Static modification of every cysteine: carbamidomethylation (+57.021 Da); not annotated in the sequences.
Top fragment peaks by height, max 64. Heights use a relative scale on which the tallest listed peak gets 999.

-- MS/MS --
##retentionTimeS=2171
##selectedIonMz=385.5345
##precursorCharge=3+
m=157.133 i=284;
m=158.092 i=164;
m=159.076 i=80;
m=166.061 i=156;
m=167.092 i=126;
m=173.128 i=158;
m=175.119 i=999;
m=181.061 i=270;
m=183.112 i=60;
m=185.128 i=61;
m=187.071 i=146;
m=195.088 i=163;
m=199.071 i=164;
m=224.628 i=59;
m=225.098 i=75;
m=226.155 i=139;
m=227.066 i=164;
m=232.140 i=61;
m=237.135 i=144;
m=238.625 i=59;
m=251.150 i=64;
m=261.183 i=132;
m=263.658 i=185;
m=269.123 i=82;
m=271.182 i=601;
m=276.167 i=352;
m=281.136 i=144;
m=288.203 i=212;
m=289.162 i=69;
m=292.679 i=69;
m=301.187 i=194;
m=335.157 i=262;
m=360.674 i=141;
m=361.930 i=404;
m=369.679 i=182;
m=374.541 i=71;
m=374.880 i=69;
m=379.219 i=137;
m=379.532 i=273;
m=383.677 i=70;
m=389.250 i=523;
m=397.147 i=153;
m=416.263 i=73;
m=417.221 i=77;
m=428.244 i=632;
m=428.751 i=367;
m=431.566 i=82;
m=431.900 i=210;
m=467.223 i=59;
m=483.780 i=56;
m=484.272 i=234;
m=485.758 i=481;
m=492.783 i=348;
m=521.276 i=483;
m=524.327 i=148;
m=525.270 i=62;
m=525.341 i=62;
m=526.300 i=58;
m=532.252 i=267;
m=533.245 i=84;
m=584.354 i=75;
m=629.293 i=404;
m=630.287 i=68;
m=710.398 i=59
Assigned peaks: 175.119 (y1), 276.167 (y2), 389.250 (y3), 263.658 (y4²⁺), 629.293 (b5), 383.677 (b6²⁺), 158.092 (y1-NH3), 269.123 (b2-NH3), 379.532 (prec-H2O³⁺), 467.223 (int DHLT)
Candidates, best first:
* ERVEDHLTR	0.99
Elemental formula: C47H79N17O17 | Monoisotopic mass: 1153.5840 Da | Share of listed intensity explained: 25% | Backbone bonds with an ion: 4 of 8 | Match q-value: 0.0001 | Source protein: Endonuclease/exonuclease/phosphatase family protein (SPO1109, Q5LUE5) | Neutral mass: 1153.582 Da

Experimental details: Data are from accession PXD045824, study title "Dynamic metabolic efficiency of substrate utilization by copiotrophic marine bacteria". Species in the dataset: Alteromonas macleodii and Ruegeria pomeroyi DSS-3. The sample: strain: DSS-3; material: cells; medium: acetate. Digestion of the proteins employed trypsin. Instrument for these spectra: Orbitrap Fusion.